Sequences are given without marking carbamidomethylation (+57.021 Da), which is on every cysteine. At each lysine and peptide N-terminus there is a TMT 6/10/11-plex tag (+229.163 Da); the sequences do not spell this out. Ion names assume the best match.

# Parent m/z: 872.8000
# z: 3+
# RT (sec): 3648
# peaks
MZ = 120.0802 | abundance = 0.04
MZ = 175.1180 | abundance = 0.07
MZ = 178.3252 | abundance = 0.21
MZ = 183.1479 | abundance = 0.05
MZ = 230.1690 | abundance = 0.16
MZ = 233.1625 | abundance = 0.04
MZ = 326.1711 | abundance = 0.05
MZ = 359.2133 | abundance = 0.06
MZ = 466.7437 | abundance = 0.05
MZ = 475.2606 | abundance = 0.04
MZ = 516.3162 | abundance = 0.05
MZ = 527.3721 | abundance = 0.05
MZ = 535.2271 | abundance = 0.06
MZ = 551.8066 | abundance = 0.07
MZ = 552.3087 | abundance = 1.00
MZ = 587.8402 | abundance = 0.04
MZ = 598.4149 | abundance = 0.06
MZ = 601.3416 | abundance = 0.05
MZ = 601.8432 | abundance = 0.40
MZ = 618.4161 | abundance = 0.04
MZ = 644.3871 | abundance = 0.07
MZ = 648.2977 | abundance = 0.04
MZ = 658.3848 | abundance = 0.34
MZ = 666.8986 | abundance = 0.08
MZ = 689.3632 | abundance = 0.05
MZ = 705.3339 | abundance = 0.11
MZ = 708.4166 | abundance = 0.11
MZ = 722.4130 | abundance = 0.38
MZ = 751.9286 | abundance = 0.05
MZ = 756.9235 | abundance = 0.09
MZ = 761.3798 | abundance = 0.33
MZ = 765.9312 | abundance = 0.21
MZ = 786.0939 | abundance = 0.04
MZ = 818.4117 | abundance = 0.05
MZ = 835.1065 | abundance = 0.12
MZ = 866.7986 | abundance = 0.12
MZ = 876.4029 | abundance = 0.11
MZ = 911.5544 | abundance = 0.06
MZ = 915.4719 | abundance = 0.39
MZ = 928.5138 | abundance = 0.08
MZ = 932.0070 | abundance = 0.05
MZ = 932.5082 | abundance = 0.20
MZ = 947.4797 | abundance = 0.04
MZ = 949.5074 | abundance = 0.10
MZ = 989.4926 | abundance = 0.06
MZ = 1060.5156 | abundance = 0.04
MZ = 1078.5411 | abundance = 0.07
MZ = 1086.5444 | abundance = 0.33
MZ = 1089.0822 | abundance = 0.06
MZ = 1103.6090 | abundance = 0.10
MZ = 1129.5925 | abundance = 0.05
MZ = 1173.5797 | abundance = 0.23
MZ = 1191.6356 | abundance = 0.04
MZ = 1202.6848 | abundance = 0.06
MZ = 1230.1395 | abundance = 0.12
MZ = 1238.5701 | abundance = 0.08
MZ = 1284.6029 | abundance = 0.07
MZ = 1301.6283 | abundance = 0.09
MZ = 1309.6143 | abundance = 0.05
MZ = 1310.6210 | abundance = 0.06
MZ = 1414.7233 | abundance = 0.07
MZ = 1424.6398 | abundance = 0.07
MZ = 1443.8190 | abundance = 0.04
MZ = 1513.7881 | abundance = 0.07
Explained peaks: 230.1690 tag ion; 326.1711 internal-PLD; 359.2133 b1; 552.3087 b6 2+; 601.8432 b7 2+; 658.3848 b8 2+; 722.4130 b9 2+; 756.9235 b10-H2O 2+; 761.3798 y7; 765.9312 b10 2+; 866.7986 prec-H2O 3+; 876.4029 y8; 928.5138 b13 2+; 989.4926 y9; 1086.5444 y10; 1103.6090 b6; 1129.5925 y19 2+; 1173.5797 y11; 1202.6848 b7; 1284.6029 y12-NH3; 1301.6283 y12; 1414.7233 y13; 1443.8190 b9; 1513.7881 y14
Interpretation: EAKNSDVLQSPLDSAARDEL
Certainty: highly likely, 90%
Modified residues: only the fixed ones | Chemical formula: C105[13C]8H188N28[15N]2O40 | Calculated mass: 2615.3808 Da | Matched intensity: 59% | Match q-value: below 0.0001 | Protein: Procollagen galactosyltransferase 1 (COLGALT1, Q8NBJ5) | Protein positions: 603-622 | Measured neutral mass: 2615.378 Da

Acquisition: organism=Homo sapiens. Protease: trypsin. Spectra were acquired by HCD fragmentation; the instrument was Orbitrap Fusion Lumos.